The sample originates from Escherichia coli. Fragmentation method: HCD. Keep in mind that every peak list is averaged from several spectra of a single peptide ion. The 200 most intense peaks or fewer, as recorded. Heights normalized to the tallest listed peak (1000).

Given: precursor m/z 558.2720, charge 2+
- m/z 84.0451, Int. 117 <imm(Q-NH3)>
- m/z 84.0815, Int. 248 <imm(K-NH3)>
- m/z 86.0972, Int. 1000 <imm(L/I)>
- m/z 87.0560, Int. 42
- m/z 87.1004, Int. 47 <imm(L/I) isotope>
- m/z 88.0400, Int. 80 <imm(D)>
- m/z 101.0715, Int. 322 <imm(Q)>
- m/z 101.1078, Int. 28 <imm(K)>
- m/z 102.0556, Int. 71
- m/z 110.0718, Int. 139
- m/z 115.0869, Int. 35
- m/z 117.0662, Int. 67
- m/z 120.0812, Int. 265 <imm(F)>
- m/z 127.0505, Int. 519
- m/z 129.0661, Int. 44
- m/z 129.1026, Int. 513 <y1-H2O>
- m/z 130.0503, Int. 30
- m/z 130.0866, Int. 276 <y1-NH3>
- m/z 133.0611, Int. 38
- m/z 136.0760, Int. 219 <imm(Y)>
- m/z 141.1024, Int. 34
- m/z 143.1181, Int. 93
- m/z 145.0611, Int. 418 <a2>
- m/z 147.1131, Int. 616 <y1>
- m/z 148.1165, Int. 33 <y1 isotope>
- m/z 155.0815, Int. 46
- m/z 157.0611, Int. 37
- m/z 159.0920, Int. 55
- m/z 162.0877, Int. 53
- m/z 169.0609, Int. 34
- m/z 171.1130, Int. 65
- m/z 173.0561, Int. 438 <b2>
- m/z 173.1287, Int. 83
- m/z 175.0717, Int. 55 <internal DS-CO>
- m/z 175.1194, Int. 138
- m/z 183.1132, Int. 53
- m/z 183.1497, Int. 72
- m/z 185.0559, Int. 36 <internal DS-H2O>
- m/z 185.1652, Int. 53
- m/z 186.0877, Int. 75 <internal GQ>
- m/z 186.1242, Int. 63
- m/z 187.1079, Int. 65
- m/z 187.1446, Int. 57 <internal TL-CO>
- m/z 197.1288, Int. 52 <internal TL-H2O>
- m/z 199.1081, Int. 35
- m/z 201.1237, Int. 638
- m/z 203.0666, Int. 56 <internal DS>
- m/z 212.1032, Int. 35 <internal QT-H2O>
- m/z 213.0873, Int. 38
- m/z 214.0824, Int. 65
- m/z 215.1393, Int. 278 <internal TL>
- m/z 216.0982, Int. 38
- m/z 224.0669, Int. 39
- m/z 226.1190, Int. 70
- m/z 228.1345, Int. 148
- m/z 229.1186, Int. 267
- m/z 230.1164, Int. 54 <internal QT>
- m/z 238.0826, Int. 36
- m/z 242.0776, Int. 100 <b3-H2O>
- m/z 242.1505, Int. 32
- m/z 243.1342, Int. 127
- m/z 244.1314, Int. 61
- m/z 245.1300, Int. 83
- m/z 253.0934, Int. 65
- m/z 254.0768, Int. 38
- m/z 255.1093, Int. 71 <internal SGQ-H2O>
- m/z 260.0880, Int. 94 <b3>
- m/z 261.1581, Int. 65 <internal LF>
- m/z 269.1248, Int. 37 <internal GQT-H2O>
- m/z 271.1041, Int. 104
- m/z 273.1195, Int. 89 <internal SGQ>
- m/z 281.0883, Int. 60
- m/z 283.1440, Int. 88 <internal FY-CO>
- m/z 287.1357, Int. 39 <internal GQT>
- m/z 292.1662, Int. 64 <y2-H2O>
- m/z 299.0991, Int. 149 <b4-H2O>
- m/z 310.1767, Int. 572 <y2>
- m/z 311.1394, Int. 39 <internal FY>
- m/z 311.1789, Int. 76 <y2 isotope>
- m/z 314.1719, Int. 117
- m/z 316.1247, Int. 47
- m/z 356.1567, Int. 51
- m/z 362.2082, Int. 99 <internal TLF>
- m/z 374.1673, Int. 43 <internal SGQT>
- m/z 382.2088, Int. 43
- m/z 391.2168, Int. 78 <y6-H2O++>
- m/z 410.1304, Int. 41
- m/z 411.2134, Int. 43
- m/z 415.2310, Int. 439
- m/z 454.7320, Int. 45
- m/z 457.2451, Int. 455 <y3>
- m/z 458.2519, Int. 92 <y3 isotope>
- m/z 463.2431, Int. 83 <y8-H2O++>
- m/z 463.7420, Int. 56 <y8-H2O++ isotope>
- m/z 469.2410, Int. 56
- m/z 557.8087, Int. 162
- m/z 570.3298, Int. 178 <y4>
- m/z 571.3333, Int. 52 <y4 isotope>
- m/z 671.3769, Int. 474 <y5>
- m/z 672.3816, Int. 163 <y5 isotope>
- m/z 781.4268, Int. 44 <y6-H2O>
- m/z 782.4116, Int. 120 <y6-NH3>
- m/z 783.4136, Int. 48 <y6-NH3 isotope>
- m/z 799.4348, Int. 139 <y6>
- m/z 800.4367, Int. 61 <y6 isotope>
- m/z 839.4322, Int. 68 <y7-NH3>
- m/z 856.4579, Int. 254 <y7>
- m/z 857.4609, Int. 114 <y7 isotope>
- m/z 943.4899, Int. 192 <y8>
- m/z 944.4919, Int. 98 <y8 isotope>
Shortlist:
* GDSGQTLFYK (secure, 99%)
Explained intensity: 66%; Backbone bonds with an ion: 8 of 9; Residues the ladder does not order: G1-D2